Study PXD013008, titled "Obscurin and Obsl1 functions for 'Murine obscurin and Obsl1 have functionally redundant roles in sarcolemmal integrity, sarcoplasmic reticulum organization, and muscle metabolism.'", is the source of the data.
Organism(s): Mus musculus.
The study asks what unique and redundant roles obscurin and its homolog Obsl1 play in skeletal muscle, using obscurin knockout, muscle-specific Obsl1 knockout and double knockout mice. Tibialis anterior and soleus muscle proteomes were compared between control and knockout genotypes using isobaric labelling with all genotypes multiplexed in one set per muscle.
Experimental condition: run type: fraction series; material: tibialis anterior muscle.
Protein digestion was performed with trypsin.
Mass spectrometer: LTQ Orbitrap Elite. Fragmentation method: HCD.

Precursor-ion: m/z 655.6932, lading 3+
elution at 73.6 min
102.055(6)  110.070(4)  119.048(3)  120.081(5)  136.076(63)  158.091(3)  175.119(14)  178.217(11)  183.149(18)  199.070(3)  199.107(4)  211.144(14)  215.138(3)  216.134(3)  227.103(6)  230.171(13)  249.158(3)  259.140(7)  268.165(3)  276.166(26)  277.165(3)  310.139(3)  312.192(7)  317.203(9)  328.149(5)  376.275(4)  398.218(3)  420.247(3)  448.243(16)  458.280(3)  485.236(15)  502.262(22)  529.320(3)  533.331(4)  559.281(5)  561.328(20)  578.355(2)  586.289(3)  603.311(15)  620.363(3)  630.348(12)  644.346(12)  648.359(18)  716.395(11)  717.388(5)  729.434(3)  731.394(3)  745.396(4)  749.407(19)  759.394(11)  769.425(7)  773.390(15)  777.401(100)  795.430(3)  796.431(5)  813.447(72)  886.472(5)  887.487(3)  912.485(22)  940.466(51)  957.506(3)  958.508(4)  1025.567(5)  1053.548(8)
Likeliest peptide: (tmt)-SMLSEYIVPLTPETR
Confidence in the match: almost certain
PTMs: a TMT 6/10/11-plex tag on the N-terminus; Calculated monoisotopic mass: 1964.0492 Da; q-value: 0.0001; From protein: Ryanodine receptor 1 (Ryr1, E9PZQ0); Observed mass: 1964.058 Da; Residues whose order the peaks leave open: P12-E13
Annotated peaks: 175.12 y_1, 276.17 y_2, 502.26 y_4, 603.31 y_5, 716.40 y_6, 813.45 y_7, 317.20 b_1, 448.24 b_2, 561.33 b_3, 648.36 b_4, 777.40 b_5, 940.47 b_6, 1053.55 b_7, 158.09 y_1-NH3, 259.14 y_2-NH3, 485.24 y_4-NH3, 586.29 y_5-NH3, 795.43 y_7-H2O, 398.22 y_7-H2O^2, 630.35 b_4-H2O, 759.39 b_5-H2O, 420.25 a_2, 533.33 a_3, 620.36 a_4, 749.41 a_5, 183.15 int(PL-CO), 199.11 int(TP), 211.14 int(PL), 215.14 int(LT), 227.10 int(PE), 310.14 int(TPE-H2O), 312.19 int(PLT), 328.15 int(TPE), 102.06 E immonium, 136.08 Y immonium, 230.17 cleaved tag